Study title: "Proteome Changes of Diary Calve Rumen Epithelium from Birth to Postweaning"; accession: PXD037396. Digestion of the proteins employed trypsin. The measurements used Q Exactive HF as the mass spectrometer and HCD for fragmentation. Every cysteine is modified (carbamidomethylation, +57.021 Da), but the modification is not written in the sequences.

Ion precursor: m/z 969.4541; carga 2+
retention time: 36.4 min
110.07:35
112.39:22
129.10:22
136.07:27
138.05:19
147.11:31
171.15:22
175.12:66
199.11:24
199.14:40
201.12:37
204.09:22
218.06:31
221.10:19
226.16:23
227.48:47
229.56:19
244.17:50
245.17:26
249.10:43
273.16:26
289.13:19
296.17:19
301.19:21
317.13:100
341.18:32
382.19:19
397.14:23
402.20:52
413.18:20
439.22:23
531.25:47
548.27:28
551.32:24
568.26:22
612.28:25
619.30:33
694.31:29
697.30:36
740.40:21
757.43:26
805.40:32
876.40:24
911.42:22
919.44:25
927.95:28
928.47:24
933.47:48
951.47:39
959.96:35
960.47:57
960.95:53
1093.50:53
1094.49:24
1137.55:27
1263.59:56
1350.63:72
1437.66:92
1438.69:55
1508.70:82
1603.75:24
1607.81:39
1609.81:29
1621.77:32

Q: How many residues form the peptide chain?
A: Length: 19 residues.

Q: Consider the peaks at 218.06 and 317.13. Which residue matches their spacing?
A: The distance between the peaks is 99.07, which fits the residue mass of valine (V), 99.07.

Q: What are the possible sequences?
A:
1. CGVLASSGLCQSVAAACAR 99%

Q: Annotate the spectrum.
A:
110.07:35 ?
112.39:22 ?
129.10:22 ?
136.07:27 ?
138.05:19 ?
147.11:31 ?
171.15:22 ?
175.12:66 y1
199.11:24 ?
199.14:40 ?
201.12:37 ?
204.09:22 ?
218.06:31 b2
221.10:19 ?
226.16:23 ?
227.48:47 ?
229.56:19 ?
244.17:50 ?
245.17:26 ?
249.10:43 ?
273.16:26 ?
289.13:19 a3
296.17:19 ?
301.19:21 ?
317.13:100 b3
341.18:32 ?
382.19:19 ?
397.14:23 ?
402.20:52 ?
413.18:20 ?
439.22:23 ?
531.25:47 ?
548.27:28 y5
551.32:24 ?
568.26:22 ?
612.28:25 ?
619.30:33 y6
694.31:29 ?
697.30:36 ?
740.40:21 ?
757.43:26 ?
805.40:32 y8
876.40:24 ?
911.42:22 ?
919.44:25 ?
927.95:28 ?
928.47:24 ?
933.47:48 y9
951.47:39 ?
959.96:35 ?
960.47:57 ?
960.95:53 p-17^2
1093.50:53 y10
1094.49:24 ?
1137.55:27 ?
1263.59:56 y12
1350.63:72 y13
1437.66:92 y14
1438.69:55 ?
1508.70:82 y15
1603.75:24 y16-18
1607.81:39 ?
1609.81:29 ?
1621.77:32 y16

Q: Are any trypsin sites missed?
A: No site was missed.